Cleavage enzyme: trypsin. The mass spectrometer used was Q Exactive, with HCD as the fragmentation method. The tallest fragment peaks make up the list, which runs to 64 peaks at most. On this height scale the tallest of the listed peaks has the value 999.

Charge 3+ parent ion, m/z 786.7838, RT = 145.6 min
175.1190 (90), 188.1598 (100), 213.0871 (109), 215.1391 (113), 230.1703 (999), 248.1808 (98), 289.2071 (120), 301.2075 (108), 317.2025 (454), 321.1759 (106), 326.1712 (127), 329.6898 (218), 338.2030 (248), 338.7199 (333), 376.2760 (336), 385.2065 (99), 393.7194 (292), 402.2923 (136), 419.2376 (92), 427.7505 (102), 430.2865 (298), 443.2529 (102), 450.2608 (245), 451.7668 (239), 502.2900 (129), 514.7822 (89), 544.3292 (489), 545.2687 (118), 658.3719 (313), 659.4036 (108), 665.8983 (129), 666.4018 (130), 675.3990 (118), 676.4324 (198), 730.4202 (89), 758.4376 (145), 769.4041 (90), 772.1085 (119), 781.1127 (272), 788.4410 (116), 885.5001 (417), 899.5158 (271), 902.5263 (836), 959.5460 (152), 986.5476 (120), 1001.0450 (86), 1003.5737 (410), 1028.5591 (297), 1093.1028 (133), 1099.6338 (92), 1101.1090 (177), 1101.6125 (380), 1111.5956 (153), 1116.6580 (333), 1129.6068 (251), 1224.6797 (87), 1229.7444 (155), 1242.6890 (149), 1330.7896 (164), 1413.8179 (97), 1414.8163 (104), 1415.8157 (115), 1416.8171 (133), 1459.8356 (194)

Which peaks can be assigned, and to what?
{"internal-TL": 215.1391, "whole tag": 230.1703, "a1": 289.2071, "b1": 317.2025, "y4^2": 338.7199, "y1": 376.2760, "a2": 402.2923, "b2": 430.2865, "y6-NH3^2": 443.2529, "y6^2": 451.7668, "y7^2": 502.2900, "b3": 544.3292, "b4": 658.3719, "y4-NH3": 659.4036, "y10^2": 665.8983, "y10^2 M+1": 666.4018, "y4": 676.4324, "y11^2": 730.4202, "b5-NH3": 769.4041, "precursor-NH3^3": 781.1127, "y5-NH3": 788.4410, "y6-NH3": 885.5001, "b6": 899.5158, "y6": 902.5263, "y7-NH3": 986.5476, "y7": 1003.5737, "b7": 1028.5591, "y8-NH3": 1099.6338, "a8": 1101.6125, "b8-H2O": 1111.5956, "y8": 1116.6580, "b8": 1129.6068, "b9-H2O": 1224.6797, "y9": 1229.7444, "b9": 1242.6890, "y10": 1330.7896, "y11": 1459.8356}

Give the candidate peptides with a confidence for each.
[TMT6plex]-SLNNQIETLLTPEGSRK[TMT6plex]
Est. probability: 0.99
Competing matches: none in contention

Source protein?
Collagen alpha-2(I) chain (COL1A2, P08123), residues 1141 to 1157.

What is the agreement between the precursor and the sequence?
The calculated m/z is 786.7846, so the error is -1.0 ppm.

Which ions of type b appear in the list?
b1, b2, b3, b4, b6, b7, b8 and b9.